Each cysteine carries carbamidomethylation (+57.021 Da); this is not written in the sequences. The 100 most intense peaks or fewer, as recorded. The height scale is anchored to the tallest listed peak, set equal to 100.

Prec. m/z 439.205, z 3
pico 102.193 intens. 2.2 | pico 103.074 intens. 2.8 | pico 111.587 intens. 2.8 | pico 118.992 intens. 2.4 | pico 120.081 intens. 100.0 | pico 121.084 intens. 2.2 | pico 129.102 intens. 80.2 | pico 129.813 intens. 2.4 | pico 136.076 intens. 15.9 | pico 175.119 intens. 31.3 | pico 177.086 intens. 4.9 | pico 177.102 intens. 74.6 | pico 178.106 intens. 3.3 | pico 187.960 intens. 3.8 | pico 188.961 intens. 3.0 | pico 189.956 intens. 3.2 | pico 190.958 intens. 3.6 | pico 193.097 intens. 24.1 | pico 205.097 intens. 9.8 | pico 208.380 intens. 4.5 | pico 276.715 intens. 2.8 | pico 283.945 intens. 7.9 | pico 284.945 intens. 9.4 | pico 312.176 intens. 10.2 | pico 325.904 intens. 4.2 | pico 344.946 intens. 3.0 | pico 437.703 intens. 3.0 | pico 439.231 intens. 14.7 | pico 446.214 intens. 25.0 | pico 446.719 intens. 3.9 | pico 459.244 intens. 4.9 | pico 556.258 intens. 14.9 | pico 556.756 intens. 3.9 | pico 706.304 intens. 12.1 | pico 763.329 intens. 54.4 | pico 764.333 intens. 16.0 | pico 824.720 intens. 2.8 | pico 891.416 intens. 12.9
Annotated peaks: 120.081 imm(F), 177.102 a2, 763.329 y6, 175.119 y1, 446.214 y7++, 764.333 y6 13C, 136.076 imm(Y), 556.258 y9++, 891.416 y7, 706.304 y5, 312.176 y2, 205.097 b2, 459.244 y3, 556.756 y9++ 13C, 446.719 y7++ 13C, 178.106 a2 13C, 121.084 imm(F) 13C
Rank 1: GFGYKGSCFHR (prob. 0.99)
Molecular formula: C59H82N18O15S; Monoisotopic mass: 1314.5928 Da; Intensity explained: 68%; Bond coverage: 7 of 10; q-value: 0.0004; Species: Homo sapiens

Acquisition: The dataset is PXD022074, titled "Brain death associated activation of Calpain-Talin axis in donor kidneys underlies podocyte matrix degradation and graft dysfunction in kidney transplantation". Sample species: Homo sapiens. Protein cleavage by trypsin. Data were collected on Q Exactive HF.